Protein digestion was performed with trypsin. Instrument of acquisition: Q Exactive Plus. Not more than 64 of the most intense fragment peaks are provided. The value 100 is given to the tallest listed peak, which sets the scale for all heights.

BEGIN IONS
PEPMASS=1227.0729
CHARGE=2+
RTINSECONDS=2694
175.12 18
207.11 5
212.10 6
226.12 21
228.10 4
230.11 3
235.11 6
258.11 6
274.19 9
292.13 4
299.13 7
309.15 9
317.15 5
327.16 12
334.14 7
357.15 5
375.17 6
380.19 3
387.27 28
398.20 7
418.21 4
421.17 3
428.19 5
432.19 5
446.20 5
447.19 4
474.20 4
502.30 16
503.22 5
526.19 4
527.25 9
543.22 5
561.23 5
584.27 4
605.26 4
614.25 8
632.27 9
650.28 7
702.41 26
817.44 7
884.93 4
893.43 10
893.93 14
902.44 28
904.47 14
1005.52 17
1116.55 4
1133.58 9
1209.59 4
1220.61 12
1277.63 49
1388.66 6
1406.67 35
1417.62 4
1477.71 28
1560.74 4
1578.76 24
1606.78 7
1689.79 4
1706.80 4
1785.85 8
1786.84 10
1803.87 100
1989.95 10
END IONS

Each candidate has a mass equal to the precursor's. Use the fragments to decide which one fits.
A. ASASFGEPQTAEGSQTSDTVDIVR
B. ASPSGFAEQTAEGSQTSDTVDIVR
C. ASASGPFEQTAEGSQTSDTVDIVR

The peptide is ASASFGEPQTAEGSQTSDTVDIVR (A). For the b and y ions, the match counts are 21 for A, 15 for B and 17 for C.

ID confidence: 0.99
Labelled peaks: 175.12 (y1) | 207.11 (SF-CO internal) | 212.10 (b3-H2O) | 226.12 (PQ internal) | 230.11 (b3) | 235.11 (SF internal) | 258.11 (AEG internal) | 274.19 (y2) | 292.13 (SFG internal) | 299.13 (b4-H2O) | 309.15 (PQT-H2O internal) | 317.15 (b4) | 327.16 (PQT internal) | 334.14 (FGE internal) | 387.27 (y3) | 398.20 (PQTA internal) | 421.17 (SFGE internal) | 446.20 (b5-H2O) | 502.30 (y4) | 503.22 (b6-H2O) | 527.25 (PQTAE internal) | 584.27 (PQTAEG internal) | 632.27 (b7-H2O) | 650.28 (b7) | 702.41 (y6) | 817.44 (y7) | 893.43 (y17-H2O 2+) | 893.93 (y17-NH3 2+) | 902.44 (y17 2+) | 904.47 (y8) | 1005.52 (y9) | 1116.55 (y10-NH3) | 1133.58 (y10) | 1220.61 (y11) | 1277.63 (y12) | 1388.66 (y13-H2O) | 1406.67 (y13) | 1477.71 (y14) | 1560.74 (y15-H2O) | 1578.76 (y15) | 1689.79 (y16-NH3) | 1706.80 (y16) | 1785.85 (y17-H2O) | 1786.84 (y17-NH3) | 1803.87 (y17) | 1989.95 (y19)